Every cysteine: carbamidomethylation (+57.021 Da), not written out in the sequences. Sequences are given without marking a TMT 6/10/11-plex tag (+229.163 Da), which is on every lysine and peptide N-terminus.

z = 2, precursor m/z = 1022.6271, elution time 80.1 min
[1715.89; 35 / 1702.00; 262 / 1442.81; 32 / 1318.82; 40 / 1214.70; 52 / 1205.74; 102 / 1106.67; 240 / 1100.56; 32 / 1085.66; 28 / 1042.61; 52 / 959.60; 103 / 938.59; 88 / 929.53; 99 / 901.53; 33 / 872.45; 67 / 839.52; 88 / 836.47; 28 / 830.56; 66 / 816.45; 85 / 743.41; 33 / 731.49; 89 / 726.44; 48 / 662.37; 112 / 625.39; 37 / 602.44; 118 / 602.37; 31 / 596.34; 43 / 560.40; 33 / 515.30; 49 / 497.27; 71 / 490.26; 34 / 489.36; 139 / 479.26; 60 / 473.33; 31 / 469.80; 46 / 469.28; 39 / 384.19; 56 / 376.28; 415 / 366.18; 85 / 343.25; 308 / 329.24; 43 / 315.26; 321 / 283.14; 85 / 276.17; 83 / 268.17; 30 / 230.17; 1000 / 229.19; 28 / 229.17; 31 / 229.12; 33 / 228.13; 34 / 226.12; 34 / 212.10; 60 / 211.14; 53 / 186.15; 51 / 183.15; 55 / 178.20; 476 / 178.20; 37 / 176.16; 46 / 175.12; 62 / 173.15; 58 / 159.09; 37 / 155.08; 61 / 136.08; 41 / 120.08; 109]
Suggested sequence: IPGGATLVFEVELLK, secure, 99%
Modified residues: only the fixed ones
Monoisotopic mass: 2043.2386 Da
Explained intensity: 65%
Bonds covered: 11 of 14
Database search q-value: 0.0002
Source protein: Peptidyl-prolyl cis-trans isomerase FKBP2 (Fkbp2, P45878)
Explained peaks:
- F immonium, 120.08
- int(PG), 155.08
- int(PGG), 212.10
- int(EV), 229.12
- intact tag, 230.17
- int(PGGA), 283.14
- a1, 315.26
- b1, 343.25
- y1, 376.28
- int(PGGAT), 384.19
- y2, 489.36
- int(PGGATL), 497.27
- y3, 602.44
- b5, 625.39
- b6, 726.44
- y4, 731.49
- y5, 830.56
- b7, 839.52
- b8, 938.59
- y6, 959.60
- b9, 1085.66
- y7, 1106.67
- y8, 1205.74
- b10, 1214.70
- y9, 1318.82
- b12, 1442.81
- y14, 1702.00

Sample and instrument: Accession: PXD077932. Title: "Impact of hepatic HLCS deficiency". The sample was obtained from Mus musculus. Experimental condition: run type: fraction series; material: liver; genotype: Hlcs floxed; time: 24 h fasted; tmt mix: eGFP-injected control and iCre-injected Hlcs liver knockout; fraction: 12. Enzymatic digestion was performed using trypsin. Fragmentation by HCD; spectra measured on Orbitrap Fusion Lumos.